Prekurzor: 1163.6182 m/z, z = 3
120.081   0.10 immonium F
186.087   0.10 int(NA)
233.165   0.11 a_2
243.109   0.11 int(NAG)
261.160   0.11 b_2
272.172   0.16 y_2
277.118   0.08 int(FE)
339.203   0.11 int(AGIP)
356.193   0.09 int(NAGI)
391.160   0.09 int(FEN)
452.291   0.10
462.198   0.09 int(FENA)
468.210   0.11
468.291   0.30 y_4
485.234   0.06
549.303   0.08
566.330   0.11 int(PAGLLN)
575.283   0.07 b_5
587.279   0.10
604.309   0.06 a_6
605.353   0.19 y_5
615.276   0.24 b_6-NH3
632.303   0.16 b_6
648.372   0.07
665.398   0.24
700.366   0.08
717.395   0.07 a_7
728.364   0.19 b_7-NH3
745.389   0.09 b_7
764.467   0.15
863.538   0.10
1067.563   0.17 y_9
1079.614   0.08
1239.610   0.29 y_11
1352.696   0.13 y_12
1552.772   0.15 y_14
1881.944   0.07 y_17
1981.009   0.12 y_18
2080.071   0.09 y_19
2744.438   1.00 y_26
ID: IFENAGIPAGLLNVVVTDIAEIGDSFVEHPVPR [probable]
Molecular formula: C159H250N40O48; Calculated monoisotopic mass: 3487.8351 Da; Explained intensity: 80%; Bonds covered: 14 of 32; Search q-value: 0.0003; Protein's organism: Bacillus subtilis; Residues the ladder does not order: I1-F2, E3-A5, P8-V14, T17-I19, A20-E21, G23-D24, S25-E28, P30-V31, P32-R33

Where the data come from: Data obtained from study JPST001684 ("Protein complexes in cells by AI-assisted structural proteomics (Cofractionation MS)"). Sample source (organism): Bacillus subtilis subsp. subtilis str. 168. The sample: strain: 168. Protease for the digest: trypsin. Instrument of acquisition: Q Exactive.